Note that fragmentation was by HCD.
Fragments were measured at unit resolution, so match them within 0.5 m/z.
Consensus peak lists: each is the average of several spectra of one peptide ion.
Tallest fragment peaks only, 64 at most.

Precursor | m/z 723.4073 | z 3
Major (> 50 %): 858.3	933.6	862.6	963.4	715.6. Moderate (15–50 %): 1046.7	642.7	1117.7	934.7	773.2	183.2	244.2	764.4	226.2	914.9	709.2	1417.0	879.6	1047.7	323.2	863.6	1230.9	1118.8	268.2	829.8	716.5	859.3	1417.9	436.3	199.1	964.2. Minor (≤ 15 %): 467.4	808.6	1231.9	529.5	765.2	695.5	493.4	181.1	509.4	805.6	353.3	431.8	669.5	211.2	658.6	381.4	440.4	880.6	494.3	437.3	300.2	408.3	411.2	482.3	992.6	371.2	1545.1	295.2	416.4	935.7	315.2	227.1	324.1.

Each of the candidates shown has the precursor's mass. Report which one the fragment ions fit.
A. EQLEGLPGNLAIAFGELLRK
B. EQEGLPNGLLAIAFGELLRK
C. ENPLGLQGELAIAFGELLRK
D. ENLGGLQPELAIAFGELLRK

C, that is, ENPLGLQGELAIAFGELLRK.

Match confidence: confident
Assignments: 226.2 [b2-H2O]; 244.2 [b2]; 323.2 [b3-H2O]; 411.2 [y11 3+]; 416.4 [y3]; 431.8 [y7 2+]; 436.3 [b4-H2O]; 493.4 [b5-H2O]; 529.5 [y4]; 642.7 [y18 3+]; 658.6 [y5]; 709.2 [y13 2+]; 715.6 [y6]; 716.5 [y6 isotope]; 773.2 [y14 2+]; 829.8 [y15 2+]; 858.3 [y16 2+]; 862.6 [y7]; 863.6 [y7 isotope]; 914.9 [y17 2+]; 933.6 [y8]; 934.7 [y8 isotope]; 963.4 [y18 2+]; 1046.7 [y9]; 1047.7 [y9 isotope]; 1117.7 [y10]; 1118.8 [y10 isotope]; 1230.9 [y11]; 1231.9 [y11 isotope]; 1417.0 [y13]; 1417.9 [y13 isotope]; 1545.1 [y14]